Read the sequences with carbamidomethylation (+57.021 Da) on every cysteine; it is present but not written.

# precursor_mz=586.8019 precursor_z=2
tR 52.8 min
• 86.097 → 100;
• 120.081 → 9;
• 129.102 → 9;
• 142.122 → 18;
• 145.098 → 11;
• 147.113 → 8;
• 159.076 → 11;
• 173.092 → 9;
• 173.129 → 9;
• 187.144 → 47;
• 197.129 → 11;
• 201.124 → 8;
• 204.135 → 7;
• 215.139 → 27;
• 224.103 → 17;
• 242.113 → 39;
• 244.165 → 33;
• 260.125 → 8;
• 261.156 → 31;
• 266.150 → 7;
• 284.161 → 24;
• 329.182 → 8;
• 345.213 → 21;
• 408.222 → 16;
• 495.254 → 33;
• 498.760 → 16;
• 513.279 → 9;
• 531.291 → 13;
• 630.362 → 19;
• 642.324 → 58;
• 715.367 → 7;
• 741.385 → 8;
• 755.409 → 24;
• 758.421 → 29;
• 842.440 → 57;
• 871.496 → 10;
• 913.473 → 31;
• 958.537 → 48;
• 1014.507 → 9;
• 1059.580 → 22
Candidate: ASTASLFSFGGK [confident, 99%]
Elemental formula: C53H81N13O17 | Calculated mass: 1171.5873 Da | Bonds covered: 10 of 11 | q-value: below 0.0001 | Source protein: RanBD1 domain-containing protein (SMACR_06564, A0A8S8ZUH4) | Position in protein: 683-694 | Species: Sordaria macrospora
Ion assignments:
86.097  Imm-L/I
642.324  y6
842.440  y8
242.113  b3-H2O
495.254  y5
913.473  y9
261.156  y3
755.409  y7
408.222  y4
498.760  y10-H2O++
145.098  int(TA-CO)
159.076  b2
129.102  y1-H2O
173.129  int(SL-CO)
173.092  int(TA)
120.081  Imm-F
201.124  int(SL)
147.113  y1
260.125  b3
204.135  y2
Apparently also in the isolation window: ITSLQVWTPK/2 at m/z 586.83, with b2 215.139, y2 244.165, y3 345.213, y4 531.291, y5 630.362, y6 758.421, y8 958.537, y9 1059.580

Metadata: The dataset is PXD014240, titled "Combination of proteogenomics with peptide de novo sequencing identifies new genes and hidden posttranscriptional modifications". Sample: Sordaria macrospora. Recorded for this sample: strain: R19027 (wild type); genotype: wild type; genome: PRJNA391581; material: mycelium; time: 7 days; medium: BMM liquid medium; method: trypsin digestion, pH 8. The proteins had been digested by trypsin.